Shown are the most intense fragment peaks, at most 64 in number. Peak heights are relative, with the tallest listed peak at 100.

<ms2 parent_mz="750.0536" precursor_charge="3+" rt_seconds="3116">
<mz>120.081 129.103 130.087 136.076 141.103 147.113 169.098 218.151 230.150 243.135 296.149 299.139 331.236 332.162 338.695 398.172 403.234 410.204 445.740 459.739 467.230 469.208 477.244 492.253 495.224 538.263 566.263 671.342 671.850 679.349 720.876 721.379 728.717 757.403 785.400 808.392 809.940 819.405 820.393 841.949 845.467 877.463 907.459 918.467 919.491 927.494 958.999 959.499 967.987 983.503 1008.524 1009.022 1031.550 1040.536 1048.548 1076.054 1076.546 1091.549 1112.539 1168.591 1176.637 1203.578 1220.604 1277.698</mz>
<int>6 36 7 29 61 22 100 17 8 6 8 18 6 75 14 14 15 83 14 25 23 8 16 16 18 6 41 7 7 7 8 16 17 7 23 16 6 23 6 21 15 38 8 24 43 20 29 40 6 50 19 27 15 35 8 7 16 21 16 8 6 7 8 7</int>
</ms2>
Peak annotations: 147.113 y1 +K; 218.151 y2 +A; 331.236 y3 +L; 757.403 y7; 983.503 y9 +PE; 492.253 y9++; 1112.539 y10 +E; 671.342 y12++ +TK; 720.876 y13++ +V; 785.400 y14++ +E; 841.949 y15++ +I; 877.463 y16++ +A; 958.999 y17++ +Y; 1040.536 y18++ +Y; 1076.054 y19++ +A; 169.098 b2 +PA; 332.162 b3 +Y; 495.224 b4 +Y; 566.263 b5 +A; 679.349 b6 +I; 808.392 b7 +E; 907.459 b8 +V; 129.103 y1-H2O; 130.087 y1-NH3; 1048.548 y10-CH4SO; 1176.637 y11-CH4SO; 1277.698 y12-CH4SO; 845.467 y16-CH4SO++; 1008.524 y18-CH4SO++; 141.103 a2; 467.230 a4; 728.717 p-CH4SO+++; 230.150 internal-TK; 243.135 internal-IE; 398.172 internal-AYY; 469.208 internal-AYYA; 136.076 imm. Y; 959.499 y17++ M+1; 1009.022 y18-CH4SO++ M+1; 1076.546 y19++ M+1
Assignment: PAYYAIEVTKEPEHM[+15.9949]AALAK, 99%
Chemical formula: C102H158N24O31S; Precursor error: +6.4 ppm; Matched intensity: 69%; Taxon: Homo sapiens; Measured neutral mass: 2247.139 Da

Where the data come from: In terms of species, the sample is from Homo sapiens. Spectra were acquired by HCD fragmentation.